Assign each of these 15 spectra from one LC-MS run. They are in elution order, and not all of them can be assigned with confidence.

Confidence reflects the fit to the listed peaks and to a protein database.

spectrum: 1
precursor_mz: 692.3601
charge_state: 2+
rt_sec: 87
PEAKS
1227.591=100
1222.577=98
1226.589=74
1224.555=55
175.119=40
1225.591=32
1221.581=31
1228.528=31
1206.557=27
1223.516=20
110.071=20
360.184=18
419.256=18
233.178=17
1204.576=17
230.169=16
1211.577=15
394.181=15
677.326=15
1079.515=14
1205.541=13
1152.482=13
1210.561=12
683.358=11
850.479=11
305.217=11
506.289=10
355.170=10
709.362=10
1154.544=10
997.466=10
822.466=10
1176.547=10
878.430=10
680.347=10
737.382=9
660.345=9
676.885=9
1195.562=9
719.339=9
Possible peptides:
  [TMTpro]-NSSSGISGSQR | 0.90
Modified residues: a TMTpro tag on the N-terminus; Organism: Homo sapiens; Measured neutral mass: 1382.706 Da
What each peak is: 175.119 is y1 +R, 878.430 is y9, 419.256 is b1 +[TMTpro]-N, 506.289 is b2 +S, 680.347 is b4 +SS, 683.358 is p-18(2+)

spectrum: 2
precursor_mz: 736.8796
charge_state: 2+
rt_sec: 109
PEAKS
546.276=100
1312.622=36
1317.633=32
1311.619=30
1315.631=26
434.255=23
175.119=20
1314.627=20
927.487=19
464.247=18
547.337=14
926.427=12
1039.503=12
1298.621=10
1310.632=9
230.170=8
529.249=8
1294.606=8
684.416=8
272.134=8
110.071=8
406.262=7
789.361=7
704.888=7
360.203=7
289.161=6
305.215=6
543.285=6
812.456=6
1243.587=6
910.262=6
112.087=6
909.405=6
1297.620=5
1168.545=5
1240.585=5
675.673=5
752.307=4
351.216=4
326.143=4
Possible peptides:
  [TMTpro]-EIHQDWANR | 0.99
Modified residues: a TMTpro tag on the N-terminus; Organism: Homo sapiens; Measured neutral mass: 1471.745 Da
What each peak is: 175.119 is y1 +R, 289.161 is y2 +N, 360.203 is y3 +A, 546.276 is y4 +W, 789.361 is y6 +QD, 926.427 is y7 +H, 1039.503 is y8 +I, 434.255 is b1 +[TMTpro]-E, 547.337 is b2 +I, 812.456 is b4 +HQ, 927.487 is b5 +D, 464.247 is b5(2+), 1298.621 is b8 +WAN, 272.134 is y2-17, 529.249 is y4-17, 909.405 is y7-17, 406.262 is a1, 110.071 is immonium H, 112.087 is immonium R-17, 305.215 is intact tag

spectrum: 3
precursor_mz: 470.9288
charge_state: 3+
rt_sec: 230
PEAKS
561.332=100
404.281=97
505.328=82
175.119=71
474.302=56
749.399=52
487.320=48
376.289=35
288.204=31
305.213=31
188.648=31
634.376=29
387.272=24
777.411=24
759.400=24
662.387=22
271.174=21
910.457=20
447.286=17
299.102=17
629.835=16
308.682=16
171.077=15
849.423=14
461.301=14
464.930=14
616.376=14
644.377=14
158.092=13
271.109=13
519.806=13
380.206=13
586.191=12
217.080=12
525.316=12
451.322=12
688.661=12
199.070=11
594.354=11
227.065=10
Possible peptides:
  [TMTpro]-VTEDTSSVLR | 0.99
Modified residues: a TMTpro tag on the N-terminus; Organism: Homo sapiens; Measured neutral mass: 1409.765 Da
What each peak is: 175.119 is y1 +R, 288.204 is y2 +L, 387.272 is y3 +V, 474.302 is y4 +S, 561.332 is y5 +S, 662.387 is y6 +T, 777.411 is y7 +D, 404.281 is b1 +[TMTpro]-V, 505.328 is b2 +T, 634.376 is b3 +E, 749.399 is b4 +D, 158.092 is y1-17, 271.174 is y2-17, 644.377 is y6-18, 759.400 is y7-18, 380.206 is y7-18(2+), 487.320 is b2-18, 376.289 is a1, 464.930 is p-18(3+), 199.070 is internal-DT-18, 217.080 is internal-DT, 305.213 is intact tag

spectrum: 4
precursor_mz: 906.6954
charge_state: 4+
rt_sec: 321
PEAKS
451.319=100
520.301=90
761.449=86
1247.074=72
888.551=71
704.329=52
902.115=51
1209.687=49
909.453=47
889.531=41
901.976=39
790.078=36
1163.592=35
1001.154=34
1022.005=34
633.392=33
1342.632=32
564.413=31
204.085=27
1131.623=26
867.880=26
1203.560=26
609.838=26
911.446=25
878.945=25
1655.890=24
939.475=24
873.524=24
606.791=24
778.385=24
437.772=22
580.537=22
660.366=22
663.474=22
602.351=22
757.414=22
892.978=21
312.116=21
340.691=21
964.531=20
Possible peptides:
  [TMTpro]-SGALQIEQSEESDQGK[TMTpro]YEC[Carbamidomethyl]VATNSAGTR | 0.60
  none of these | 0.40
Measured neutral mass: 3622.752 Da
What each peak is: 909.453 is y14(2+), 1203.560 is y19(2+), 1247.074 is y20(2+) +S, 520.301 is b3 +[TMTpro]-SGA, 633.392 is b4 +L, 761.449 is b5 +Q, 1131.623 is b8 +IEQ, 1022.005 is y16-18(2+)

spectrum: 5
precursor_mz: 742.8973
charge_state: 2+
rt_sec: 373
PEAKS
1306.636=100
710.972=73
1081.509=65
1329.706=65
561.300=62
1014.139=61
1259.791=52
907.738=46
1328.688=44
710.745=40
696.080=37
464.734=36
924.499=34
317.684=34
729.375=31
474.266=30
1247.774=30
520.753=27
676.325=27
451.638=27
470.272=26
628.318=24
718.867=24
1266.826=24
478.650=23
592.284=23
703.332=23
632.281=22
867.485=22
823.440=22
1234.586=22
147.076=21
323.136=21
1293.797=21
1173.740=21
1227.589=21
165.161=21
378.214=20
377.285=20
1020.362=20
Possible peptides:
  [TMTpro]-VYIEDSLGER | 0.90
Modified residues: a TMTpro tag on the N-terminus; Organism: Homo sapiens; Measured neutral mass: 1483.780 Da
What each peak is: 474.266 is y4, 561.300 is y5 +S, 676.325 is y6 +D, 1081.509 is y9 +YIE, 924.499 is b5

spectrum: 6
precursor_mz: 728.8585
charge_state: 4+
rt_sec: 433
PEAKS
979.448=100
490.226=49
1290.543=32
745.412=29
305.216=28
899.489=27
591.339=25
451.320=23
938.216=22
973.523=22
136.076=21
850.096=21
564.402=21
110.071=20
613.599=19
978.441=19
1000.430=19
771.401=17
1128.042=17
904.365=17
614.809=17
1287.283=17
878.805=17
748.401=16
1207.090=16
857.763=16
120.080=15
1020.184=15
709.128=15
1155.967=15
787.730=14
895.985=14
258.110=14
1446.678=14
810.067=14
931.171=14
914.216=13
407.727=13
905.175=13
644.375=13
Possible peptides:
  [TMTpro]-AASGPGPEQEASFTVTVPPSEGSSYR | 0.60
  none of these | 0.40
Measured neutral mass: 2911.405 Da
What each peak is: 979.448 is y9, 490.226 is y9(2+), 591.339 is b4, 745.412 is b6 +PG, 120.080 is immonium F, 136.076 is immonium Y, 305.216 is intact tag

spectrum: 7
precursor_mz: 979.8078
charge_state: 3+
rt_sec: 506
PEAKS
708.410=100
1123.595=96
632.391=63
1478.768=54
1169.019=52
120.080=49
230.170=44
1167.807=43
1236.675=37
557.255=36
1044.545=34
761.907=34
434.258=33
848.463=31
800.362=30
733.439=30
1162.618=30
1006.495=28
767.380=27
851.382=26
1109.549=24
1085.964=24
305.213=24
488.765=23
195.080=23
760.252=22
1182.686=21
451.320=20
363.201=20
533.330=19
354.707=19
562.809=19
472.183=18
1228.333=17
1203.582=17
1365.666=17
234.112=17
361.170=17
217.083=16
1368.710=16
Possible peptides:
  [TMTpro]-EVVTDQFLC[Carbamidomethyl]SGTQEDESPC[Carbamidomethyl]K[TMTpro] | 0.90
Modified residues: a TMTpro tag on the N-terminus, carbamidomethylation on C9, carbamidomethylation on C19 and a TMTpro tag on K20; Organism: Homo sapiens; Measured neutral mass: 2936.402 Da
What each peak is: 451.320 is y1 +K[TMTpro], 708.410 is y3 +PC[Carbamidomethyl], 354.707 is y3(2+), 851.382 is y12(2+), 434.258 is b1 +[TMTpro]-E, 533.330 is b2 +V, 632.391 is b3 +V, 733.439 is b4 +T, 848.463 is b5 +D, 1123.595 is b7 +QF, 1236.675 is b8 +L, 217.083 is internal-TD, 120.080 is immonium F, 305.213 is intact tag

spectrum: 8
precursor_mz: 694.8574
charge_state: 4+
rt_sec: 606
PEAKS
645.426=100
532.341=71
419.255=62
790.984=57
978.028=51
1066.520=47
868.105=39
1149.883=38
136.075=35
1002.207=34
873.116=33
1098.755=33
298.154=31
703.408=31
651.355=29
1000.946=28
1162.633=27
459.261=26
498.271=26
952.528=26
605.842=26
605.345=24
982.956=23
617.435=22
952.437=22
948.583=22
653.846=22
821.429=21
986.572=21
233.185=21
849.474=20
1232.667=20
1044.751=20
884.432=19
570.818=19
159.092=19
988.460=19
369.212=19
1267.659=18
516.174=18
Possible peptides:
  [TMTpro]-NLLIDDDDDFSTIRDDTGK[TMTpro] | 0.90
Modified residues: a TMTpro tag on the N-terminus and a TMTpro tag on K19; Organism: Homo sapiens; Measured neutral mass: 2775.400 Da
What each peak is: 498.271 is y6(2+), 605.345 is y8(2+) +TI, 952.437 is y14(2+), 1066.520 is y16(2+) +ID, 419.255 is b1 +[TMTpro]-N, 532.341 is b2 +L, 645.426 is b3 +L, 821.429 is y5-18, 1000.946 is y15-18(2+), 617.435 is a3, 605.842 is y8(2+) M+1

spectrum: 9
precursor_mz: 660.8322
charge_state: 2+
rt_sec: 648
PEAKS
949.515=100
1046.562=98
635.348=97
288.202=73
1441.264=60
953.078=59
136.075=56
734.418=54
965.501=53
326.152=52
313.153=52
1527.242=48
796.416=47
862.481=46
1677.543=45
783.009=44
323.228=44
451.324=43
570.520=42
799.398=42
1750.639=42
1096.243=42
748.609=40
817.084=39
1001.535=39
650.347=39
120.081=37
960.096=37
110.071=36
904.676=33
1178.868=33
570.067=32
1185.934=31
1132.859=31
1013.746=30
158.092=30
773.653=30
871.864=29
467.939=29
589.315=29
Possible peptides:
  [Acetyl]-MTPSQVAFEIR | 0.99
Modified residues: acetylation on the N-terminus; Organism: Homo sapiens; Measured neutral mass: 1319.650 Da
What each peak is: 288.202 is y2 +IR, 635.348 is y5 +AFE, 734.418 is y6 +V, 862.481 is y7 +Q, 949.515 is y8 +S, 1046.562 is y9 +P, 158.092 is y1-17, 313.153 is internal-PSQ, 120.081 is immonium F

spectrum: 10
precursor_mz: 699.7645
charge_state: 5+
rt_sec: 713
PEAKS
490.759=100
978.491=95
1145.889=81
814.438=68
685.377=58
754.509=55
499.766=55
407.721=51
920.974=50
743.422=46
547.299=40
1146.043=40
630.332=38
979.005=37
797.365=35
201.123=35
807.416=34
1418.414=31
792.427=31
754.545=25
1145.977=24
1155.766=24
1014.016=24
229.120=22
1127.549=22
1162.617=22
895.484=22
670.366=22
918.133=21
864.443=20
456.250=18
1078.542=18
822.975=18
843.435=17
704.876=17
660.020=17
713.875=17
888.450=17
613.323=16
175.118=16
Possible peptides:
  [TMTpro]-HAVSDPSILDSLDLNEDEREVLINNINR | 0.90
Modified residues: a TMTpro tag on the N-terminus; Organism: Homo sapiens; Measured neutral mass: 3493.786 Da
What each peak is: 175.118 is y1 +R, 630.332 is y5, 743.422 is y6 +I, 685.377 is y11(2+), 807.416 is y13(2+) +ED, 864.443 is y14(2+) +N, 920.974 is y15(2+) +L, 978.491 is y16(2+) +D, 1078.542 is y18(2+) +SL, 814.438 is b5, 407.721 is b5(2+), 456.250 is b6(2+) +P, 499.766 is b7(2+) +S, 670.366 is b10(2+) +ILD, 713.875 is b11(2+) +S, 918.133 is b22(3+), 1127.549 is y19-17(2+), 490.759 is b7-18(2+), 547.299 is b8-18(2+), 704.876 is b11-18(2+), 201.123 is internal-SI, 229.120 is internal-LD, 613.323 is internal-PSILDS

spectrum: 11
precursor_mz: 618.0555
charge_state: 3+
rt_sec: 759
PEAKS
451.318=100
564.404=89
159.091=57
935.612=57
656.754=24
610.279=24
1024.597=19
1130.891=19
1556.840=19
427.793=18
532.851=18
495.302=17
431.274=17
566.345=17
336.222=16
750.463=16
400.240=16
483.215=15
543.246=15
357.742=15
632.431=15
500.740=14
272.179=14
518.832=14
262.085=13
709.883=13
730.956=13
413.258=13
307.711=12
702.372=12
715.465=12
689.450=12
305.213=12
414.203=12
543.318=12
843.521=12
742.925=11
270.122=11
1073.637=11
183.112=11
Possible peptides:
  [TMTpro]-LITTQQWLIK[TMTpro] | 0.90
Modified residues: a TMTpro tag on the N-terminus and a TMTpro tag on K10; Organism: Homo sapiens; Measured neutral mass: 1851.145 Da
What each peak is: 451.318 is y1 +K[TMTpro], 564.404 is y2 +I, 632.431 is b3 +[TMTpro]-LIT, 715.465 is b4-18, 843.521 is b5-18, 413.258 is internal-WLI, 159.091 is immonium W, 305.213 is intact tag

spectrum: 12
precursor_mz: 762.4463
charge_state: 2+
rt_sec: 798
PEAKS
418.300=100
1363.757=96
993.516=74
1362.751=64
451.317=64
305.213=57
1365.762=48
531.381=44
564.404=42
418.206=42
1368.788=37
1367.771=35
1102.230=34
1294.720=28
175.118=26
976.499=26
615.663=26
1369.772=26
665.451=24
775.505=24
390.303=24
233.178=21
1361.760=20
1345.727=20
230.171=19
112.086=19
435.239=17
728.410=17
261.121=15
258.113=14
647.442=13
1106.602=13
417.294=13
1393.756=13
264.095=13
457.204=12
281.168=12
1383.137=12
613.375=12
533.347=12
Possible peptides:
  [TMTpro]-LLPFLSNPYR | 0.99
Modified residues: a TMTpro tag on the N-terminus; Organism: Homo sapiens; Measured neutral mass: 1522.878 Da
What each peak is: 175.118 is y1 +R, 435.239 is y3 +PY, 993.516 is y8, 1106.602 is y9 +L, 418.300 is b1 +[TMTpro]-L, 531.381 is b2 +L, 775.505 is b4 +PF, 418.206 is y3-17, 976.499 is y8-17, 390.303 is a1, 112.086 is immonium R-17, 305.213 is intact tag

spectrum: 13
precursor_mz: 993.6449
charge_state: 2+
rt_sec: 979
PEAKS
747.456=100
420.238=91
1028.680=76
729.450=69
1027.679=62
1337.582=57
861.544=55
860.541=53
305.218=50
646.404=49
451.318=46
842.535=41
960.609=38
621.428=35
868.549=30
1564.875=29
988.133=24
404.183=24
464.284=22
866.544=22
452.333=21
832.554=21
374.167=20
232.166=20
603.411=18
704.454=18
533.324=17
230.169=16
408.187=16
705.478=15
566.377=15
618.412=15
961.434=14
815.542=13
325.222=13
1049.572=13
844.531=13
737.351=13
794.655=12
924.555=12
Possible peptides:
  [TMTpro]-DLLTLVPPLVGLK[TMTpro] | 0.99
Modified residues: a TMTpro tag on the N-terminus and a TMTpro tag on K13; Organism: Homo sapiens; Measured neutral mass: 1985.275 Da
What each peak is: 451.318 is y1 +K[TMTpro], 621.428 is y3 +GL, 1027.679 is y7, 420.238 is b1 +[TMTpro]-D, 533.324 is b2 +L, 646.404 is b3 +L, 747.456 is b4 +T, 860.541 is b5 +L, 603.411 is y3-18, 729.450 is b4-18, 842.535 is b5-18, 618.412 is a3, 464.284 is internal-PPLVG, 861.544 is b5 M+1, 1028.680 is y7 M+1

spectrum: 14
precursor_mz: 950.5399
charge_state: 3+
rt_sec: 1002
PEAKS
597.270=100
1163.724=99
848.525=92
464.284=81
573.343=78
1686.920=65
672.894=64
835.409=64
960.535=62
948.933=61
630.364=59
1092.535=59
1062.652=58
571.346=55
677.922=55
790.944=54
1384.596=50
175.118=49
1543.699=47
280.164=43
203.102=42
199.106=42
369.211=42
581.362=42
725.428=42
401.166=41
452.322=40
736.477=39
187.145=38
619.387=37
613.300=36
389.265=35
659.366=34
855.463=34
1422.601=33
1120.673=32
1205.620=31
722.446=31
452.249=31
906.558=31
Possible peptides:
  [TMTpro]-YIGPLTITPTVALIGLSGFQAAGER | 0.90
Modified residues: a TMTpro tag on the N-terminus; Organism: Homo sapiens; Measured neutral mass: 2848.598 Da
What each peak is: 175.118 is y1 +R, 835.409 is y8, 1092.535 is y11 +GLS, 1205.620 is y12 +I, 1686.920 is y17, 581.362 is b2 +[TMTpro]-YI, 848.525 is b5 +GPL, 1062.652 is b7 +TI, 613.300 is y6-18, 369.211 is internal-GPLT

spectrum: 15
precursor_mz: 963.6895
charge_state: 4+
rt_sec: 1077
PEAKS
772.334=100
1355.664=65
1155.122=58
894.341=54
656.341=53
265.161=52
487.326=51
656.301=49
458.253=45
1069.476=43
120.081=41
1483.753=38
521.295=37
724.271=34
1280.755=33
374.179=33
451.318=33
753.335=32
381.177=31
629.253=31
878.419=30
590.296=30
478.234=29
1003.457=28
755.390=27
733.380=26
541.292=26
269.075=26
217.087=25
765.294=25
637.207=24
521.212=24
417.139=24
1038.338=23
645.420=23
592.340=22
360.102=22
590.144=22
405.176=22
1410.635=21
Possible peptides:
  [TMTpro]-LGLGIDEDDPTADDTSAAVTEEMPPLEGDDDTSR | 0.60
  none of these | 0.40
Measured neutral mass: 3850.729 Da
What each peak is: 478.234 is y4, 765.294 is y7 +GDD, 894.341 is y8 +E, 645.420 is b4, 1483.753 is b12-18

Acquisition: Sampled organism(s): Homo sapiens. Post-mortem spinal cord tissue from C9orf72 ALS patients treated with the antisense oligonucleotide BIIB078, untreated C9orf72 ALS cases and controls was profiled by global proteomics to assess target engagement and proteome changes. Samples were TMT-multiplexed in two batches, each fractionated offline by high-pH reversed-phase chromatography. The sample: run type: fraction series; material: spinal cord tissue; extract: high-pH reversed-phase peptide fraction; fraction: 54. Digestion enzyme: trypsin. How were the spectra acquired? On Orbitrap Astral, using HCD.